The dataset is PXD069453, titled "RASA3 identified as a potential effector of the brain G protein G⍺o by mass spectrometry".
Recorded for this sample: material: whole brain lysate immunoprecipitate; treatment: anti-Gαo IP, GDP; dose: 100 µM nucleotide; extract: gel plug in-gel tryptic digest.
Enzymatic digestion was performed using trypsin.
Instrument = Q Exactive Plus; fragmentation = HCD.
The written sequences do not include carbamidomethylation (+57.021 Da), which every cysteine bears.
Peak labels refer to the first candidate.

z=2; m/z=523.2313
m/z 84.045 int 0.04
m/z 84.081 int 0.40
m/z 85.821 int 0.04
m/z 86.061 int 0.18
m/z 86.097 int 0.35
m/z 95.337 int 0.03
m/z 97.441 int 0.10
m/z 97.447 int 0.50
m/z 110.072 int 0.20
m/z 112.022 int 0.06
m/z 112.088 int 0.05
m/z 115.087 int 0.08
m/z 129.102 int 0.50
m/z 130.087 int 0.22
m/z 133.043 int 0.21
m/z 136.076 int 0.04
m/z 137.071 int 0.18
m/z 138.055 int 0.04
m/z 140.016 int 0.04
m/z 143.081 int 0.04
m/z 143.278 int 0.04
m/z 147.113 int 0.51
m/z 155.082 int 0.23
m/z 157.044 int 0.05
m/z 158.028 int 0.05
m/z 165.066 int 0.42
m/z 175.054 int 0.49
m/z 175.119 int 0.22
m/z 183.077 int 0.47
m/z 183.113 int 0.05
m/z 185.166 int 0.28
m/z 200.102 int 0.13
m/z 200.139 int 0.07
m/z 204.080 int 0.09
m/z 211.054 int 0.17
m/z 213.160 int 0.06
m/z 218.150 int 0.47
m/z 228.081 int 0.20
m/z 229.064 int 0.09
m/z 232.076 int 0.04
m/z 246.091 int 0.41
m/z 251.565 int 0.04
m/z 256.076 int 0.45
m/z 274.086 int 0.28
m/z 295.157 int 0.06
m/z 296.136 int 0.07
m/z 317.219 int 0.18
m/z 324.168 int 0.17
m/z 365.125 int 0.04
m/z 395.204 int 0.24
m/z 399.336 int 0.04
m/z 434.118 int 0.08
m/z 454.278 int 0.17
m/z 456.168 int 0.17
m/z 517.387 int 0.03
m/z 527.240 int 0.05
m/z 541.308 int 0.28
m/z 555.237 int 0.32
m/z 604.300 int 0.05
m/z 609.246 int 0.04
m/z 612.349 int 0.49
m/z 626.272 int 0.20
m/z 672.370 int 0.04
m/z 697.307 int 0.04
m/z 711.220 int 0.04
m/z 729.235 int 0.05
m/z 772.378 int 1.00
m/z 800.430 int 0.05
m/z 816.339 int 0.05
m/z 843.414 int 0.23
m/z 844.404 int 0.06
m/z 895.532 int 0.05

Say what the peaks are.
147.113 (y1), 218.150 (y2), 317.219 (y3), 454.278 (y4), 541.308 (y5), 612.349 (y6), 772.378 (y7), 843.414 (y8), 274.086 (b2), 434.118 (b3), 365.125 (b6^2), 129.102 (y1-H2O), 130.087 (y1-NH3), 200.139 (y2-H2O), 256.076 (b2-H2O), 175.054 (a1), 246.091 (a2), 204.080 (internal AC-CO), 232.076 (internal AC), 296.136 (internal ASH), 324.168 (internal SHV), 395.204 (internal ASHV), 456.168 (internal CASH), 84.081 (K-NH3 immonium), 110.072 (H immonium), 133.043 (C(cam) immonium)

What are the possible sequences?
1) (+42.01)-CACASHVAK (90%)

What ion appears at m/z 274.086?
The peak at m/z 274.086 is assigned to b2, which represents the first 2 residues (CA), charge 1+.

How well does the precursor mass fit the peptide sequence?
Theoretical m/z = 523.2313, thus error = 0.0 ppm.

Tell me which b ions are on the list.
b2, b3 and b6.

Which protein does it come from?
Drebrin (Dbn1, Q9QXS6), residues 96 to 104.